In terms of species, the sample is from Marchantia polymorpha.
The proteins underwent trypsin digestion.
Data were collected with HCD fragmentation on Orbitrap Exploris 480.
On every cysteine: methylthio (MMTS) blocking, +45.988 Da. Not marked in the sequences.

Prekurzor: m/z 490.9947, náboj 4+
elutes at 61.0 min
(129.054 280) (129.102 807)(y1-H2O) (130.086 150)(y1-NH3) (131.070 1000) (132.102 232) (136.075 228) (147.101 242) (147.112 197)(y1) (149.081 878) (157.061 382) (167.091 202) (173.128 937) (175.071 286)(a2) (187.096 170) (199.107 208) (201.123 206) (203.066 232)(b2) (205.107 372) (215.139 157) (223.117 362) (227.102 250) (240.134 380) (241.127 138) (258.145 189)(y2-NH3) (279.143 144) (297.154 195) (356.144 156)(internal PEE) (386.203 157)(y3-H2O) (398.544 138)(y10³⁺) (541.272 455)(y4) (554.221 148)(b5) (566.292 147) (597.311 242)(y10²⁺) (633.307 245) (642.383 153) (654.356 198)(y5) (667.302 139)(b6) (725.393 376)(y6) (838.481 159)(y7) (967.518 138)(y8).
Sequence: SDVDHLTPEELAIHEQK
Match confidence: secure, 99%
Other candidates: none close
Modified residues: none | Monoisotopic mass: 1959.9538 Da | Mass error: -2.1 ppm | Intensity explained: 36% | Bond coverage: 10 of 16 | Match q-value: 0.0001 | Order taken from the database: S1-D2, V3-H5, P8-E9, H14-Q16